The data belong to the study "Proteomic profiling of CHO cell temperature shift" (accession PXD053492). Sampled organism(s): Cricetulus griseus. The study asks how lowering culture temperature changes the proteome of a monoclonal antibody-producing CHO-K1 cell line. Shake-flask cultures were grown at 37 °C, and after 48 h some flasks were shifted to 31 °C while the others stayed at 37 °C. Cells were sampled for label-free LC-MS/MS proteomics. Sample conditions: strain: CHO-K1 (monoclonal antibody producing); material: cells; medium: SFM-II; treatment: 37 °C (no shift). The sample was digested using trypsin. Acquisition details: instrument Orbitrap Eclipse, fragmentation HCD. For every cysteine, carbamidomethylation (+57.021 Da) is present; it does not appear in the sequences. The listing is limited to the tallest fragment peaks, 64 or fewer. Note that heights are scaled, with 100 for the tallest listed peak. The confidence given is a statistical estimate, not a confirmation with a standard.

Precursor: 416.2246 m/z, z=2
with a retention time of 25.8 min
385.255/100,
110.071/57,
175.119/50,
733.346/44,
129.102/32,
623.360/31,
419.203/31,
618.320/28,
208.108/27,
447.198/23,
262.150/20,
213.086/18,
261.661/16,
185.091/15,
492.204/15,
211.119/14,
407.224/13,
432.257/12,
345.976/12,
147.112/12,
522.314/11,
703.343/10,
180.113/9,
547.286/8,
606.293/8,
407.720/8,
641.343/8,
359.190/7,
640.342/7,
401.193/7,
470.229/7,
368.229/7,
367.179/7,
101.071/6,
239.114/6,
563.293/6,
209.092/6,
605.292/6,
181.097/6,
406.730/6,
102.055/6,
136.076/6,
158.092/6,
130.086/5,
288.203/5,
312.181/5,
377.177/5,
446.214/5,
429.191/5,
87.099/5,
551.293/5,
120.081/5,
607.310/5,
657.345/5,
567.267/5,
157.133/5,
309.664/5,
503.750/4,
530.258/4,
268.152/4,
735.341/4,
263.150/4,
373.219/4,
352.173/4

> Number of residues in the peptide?
Residue count: 7.

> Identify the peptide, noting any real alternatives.
[-17.0265]-QPTHPIR (fairly high, 95%)

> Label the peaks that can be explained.
m/z 101.071: immonium Q
m/z 110.071: immonium H
m/z 158.092: y1-17
m/z 175.119: y1
m/z 181.097: a2
m/z 209.092: b2
m/z 211.119: int. TH-28
m/z 239.114: int. TH
m/z 261.661: y4^2
m/z 288.203: y2
m/z 312.181: y5^2
m/z 368.229: y3-17
m/z 385.255: y3
m/z 407.224: p-18^2
m/z 419.203: a4
m/z 429.191: b4-18
m/z 447.198: b4
m/z 522.314: y4
m/z 623.360: y5

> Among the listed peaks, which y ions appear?
y1, y2, y3, y4 and y5.

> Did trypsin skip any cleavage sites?
Missed cleavages: none.

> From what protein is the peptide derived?
14-3-3 protein gamma isoform X2 (LOC100770325, A0A3L7HLS7), residues 166 to 172 (other genes whose proteins hold it: 13).

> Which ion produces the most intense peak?
That peak, m/z 385.255, is y3: the last 3 residues (PIR), charge 1+.